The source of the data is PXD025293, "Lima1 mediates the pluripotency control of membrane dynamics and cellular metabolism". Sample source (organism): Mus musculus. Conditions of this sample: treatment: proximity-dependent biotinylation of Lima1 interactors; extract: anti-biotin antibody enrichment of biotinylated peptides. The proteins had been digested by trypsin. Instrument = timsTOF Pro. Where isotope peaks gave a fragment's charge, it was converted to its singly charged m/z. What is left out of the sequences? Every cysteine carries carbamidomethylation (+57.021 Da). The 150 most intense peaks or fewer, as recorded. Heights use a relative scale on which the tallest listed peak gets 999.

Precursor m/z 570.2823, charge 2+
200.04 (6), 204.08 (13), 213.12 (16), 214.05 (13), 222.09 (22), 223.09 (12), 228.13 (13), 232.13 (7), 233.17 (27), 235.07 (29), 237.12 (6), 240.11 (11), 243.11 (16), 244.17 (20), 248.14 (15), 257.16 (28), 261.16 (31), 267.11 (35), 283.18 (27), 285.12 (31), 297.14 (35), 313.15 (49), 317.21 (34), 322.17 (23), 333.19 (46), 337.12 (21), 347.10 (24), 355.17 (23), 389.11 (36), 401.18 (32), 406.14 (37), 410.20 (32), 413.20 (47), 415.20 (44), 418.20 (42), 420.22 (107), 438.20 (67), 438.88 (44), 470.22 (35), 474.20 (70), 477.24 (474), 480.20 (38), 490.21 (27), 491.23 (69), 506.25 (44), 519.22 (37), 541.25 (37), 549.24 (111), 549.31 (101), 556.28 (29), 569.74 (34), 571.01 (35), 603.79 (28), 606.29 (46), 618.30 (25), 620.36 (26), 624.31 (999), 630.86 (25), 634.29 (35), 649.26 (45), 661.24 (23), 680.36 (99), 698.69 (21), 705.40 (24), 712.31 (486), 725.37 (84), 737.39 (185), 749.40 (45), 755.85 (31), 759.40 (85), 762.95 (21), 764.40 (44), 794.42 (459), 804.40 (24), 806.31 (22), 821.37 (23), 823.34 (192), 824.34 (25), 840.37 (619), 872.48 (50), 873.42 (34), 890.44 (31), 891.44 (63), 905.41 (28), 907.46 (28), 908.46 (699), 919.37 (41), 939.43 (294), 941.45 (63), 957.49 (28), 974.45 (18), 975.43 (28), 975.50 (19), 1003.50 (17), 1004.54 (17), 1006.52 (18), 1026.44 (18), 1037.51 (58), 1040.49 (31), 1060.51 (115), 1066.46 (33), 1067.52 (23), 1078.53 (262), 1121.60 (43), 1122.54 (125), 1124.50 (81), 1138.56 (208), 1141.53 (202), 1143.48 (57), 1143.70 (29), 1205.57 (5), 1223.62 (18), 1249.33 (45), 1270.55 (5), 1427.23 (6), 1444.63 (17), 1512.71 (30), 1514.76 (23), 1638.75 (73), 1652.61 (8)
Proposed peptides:
1. VTVQYMQDR (0.99)
Modified residues: none
Molecular formula: C48H78N14O16S
Intensity explained: 21%
Protein: S-adenosylmethionine synthase isoform type-2 (Mat2a, Q3THS6)
Position in protein: 184-192
Organism: Mus musculus
Precursor neutral mass: 1138.550 Da
Marked peaks: 401.18 is y3-NH3, 418.20 is y3, 470.22 is y7 2+, 549.24 is y4, 712.31 is y5, 823.34 is y6-NH3, 824.34 is y6-NH3 isotope, 840.37 is y6, 939.43 is y7, 1040.49 is y8